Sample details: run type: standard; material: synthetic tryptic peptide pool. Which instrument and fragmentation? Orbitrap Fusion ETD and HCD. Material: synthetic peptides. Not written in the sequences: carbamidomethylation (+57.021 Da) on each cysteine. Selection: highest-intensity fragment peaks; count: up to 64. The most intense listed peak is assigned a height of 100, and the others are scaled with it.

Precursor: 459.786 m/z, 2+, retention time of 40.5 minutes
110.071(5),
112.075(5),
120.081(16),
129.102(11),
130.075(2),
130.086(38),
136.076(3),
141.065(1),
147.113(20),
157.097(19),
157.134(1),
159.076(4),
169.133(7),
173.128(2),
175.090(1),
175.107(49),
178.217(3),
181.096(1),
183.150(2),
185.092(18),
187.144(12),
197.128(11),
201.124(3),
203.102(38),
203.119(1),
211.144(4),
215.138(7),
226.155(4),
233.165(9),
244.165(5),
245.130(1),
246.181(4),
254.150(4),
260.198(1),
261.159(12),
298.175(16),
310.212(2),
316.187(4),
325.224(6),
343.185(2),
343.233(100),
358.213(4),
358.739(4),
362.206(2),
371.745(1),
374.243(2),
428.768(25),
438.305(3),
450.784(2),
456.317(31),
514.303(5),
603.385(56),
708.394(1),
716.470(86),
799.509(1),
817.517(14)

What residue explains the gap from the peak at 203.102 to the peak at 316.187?
Taking the difference yields 113.085, in agreement with leucine or isoleucine (L/I), residue mass 113.084.

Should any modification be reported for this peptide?
No reportable modification.

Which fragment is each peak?
| m/z | ion |
|---|---|
| 147.113 | y1 |
| 246.181 | y2 |
| 343.233 | y3 |
| 456.317 | y4 |
| 603.385 | y5 |
| 716.470 | y6 |
| 358.739 | y6++ |
| 817.517 | y7 |
| 203.102 | b2 |
| 316.187 | b3 |
| 129.102 | y1-H2O |
| 130.086 | y1-NH3 |
| 325.224 | y3-H2O |
| 438.305 | y4-H2O |
| 799.509 | y7-H2O |
| 185.092 | b2-H2O |
| 298.175 | b3-H2O |
| 175.107 | a2 |
| 450.784 | precursor-H2O++ |
| 169.133 | PV-CO internal |
| 183.150 | LP-CO internal |
| 187.144 | TL-CO internal |
| 197.128 | PV internal |
| 211.144 | LP internal |
| 215.138 | TL internal |
| 233.165 | LF-CO internal |
| 261.159 | LF internal |
| 310.212 | LPV internal |
| 358.213 | FLP internal |
| 362.206 | TLF internal |
| 374.243 | LFL internal |
| 120.081 | immonium F |

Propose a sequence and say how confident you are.
1. TTLFLPVK (confidence 0.99)

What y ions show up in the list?
y1, y2, y3, y4, y5, y6 and y7.

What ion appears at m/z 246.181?
The annotation at m/z 246.181 is y2, which stands for the last 2 residues (VK), charge 1+.

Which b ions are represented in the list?
b2 and b3.